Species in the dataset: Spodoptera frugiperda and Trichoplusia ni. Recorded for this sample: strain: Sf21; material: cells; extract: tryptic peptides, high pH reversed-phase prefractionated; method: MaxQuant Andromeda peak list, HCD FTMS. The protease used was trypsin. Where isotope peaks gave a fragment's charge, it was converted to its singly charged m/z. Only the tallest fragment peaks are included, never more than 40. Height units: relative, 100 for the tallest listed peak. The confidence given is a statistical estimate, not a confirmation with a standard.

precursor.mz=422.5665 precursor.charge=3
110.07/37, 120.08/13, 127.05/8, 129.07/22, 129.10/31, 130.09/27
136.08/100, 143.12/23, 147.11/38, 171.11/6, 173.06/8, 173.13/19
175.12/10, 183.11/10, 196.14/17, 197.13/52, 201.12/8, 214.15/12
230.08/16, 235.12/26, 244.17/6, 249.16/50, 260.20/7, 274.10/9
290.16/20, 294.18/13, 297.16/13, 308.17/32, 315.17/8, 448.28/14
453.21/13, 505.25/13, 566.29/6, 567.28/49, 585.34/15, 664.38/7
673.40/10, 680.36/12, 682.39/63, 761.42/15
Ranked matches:
1) QIGDGLPHSTLK (0.90)
Chemical formula: C55H92N16O18
Monoisotopic mass: 1264.6776 Da
Matched intensity: 39%
Stretches of unproven order: Q1-L6, S9-T10
Peak identities: 110.07 = Imm-H, 129.10 = y1-18, 130.09 = y1-17, 147.11 = y1, 214.15 = a2, 230.08 = int(GDG), 260.20 = y2, 448.28 = y4, 453.21 = b5-18, 566.29 = b6-18, 567.28 = b6-17, 585.34 = y5, 664.38 = y6-18, 682.39 = y6